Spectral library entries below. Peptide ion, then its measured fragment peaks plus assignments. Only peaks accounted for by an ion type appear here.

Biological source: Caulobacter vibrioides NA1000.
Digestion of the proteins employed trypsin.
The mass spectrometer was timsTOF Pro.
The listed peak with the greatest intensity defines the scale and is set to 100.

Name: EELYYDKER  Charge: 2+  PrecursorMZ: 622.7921
> 231.096 / 2 (a2)
> 241.080 / 2 (b2-H2O)
> 259.091 / 10 (b2)
> 304.160 / 7 (y2)
> 354.167 / 5 (b3-H2O)
> 372.177 / 5 (b3)
> 432.257 / 9 (y3)
> 507.243 / 1 (a4)
> 517.227 / 3 (b4-H2O)
> 530.254 / 2 (y4-NH3)
> 535.237 / 3 (b4)
> 547.283 / 15 (y4)
> 558.270 / 2 (y8++)
> 693.328 / 2 (y5-NH3)
> 710.345 / 28 (y5)
> 856.387 / 2 (y6-NH3)
> 873.412 / 26 (y6)
> 986.496 / 22 (y7)
> 1052.464 / 1 (b8-H2O)
> 1097.526 / 4 (y8-H2O)
> 1244.579 / 100 (parent)
Estimated confidence: 99%

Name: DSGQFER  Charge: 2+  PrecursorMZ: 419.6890
> 281.141 / 7 (y4-H2O++)
> 286.151 / 12 (y2-H2O)
> 405.177 / 13 (int QFE)
> 433.219 / 7 (y3-H2O)
> 451.228 / 71 (y3)
> 562.270 / 24 (y4-NH3)
> 579.290 / 35 (y4)
> 619.277 / 10 (y5-NH3)
> 636.309 / 100 (y5)
Estimated confidence: 90%

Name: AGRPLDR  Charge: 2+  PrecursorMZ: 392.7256
> 268.140 / 2 (b3-NH3)
> 273.120 / 5 (y2-NH3)
> 285.165 / 7 (b3)
> 326.172 / 6 (int PLD)
> 348.697 / 3 (y6-NH3++)
> 357.203 / 5 (y6++)
> 365.196 / 5 (b4-NH3)
> 384.215 / 4 (parent-NH3++)
> 403.230 / 25 (y3)
> 467.310 / 11 (a5)
> 482.268 / 7 (y4-H2O)
> 483.253 / 15 (y4-NH3)
> 495.304 / 9 (b5)
> 500.283 / 100 (y4)
> 610.331 / 51 (b6)
> 639.353 / 5 (y5-NH3)
> 696.375 / 28 (y6-NH3)
> 784.444 / 78 (parent)
Estimated confidence: 95%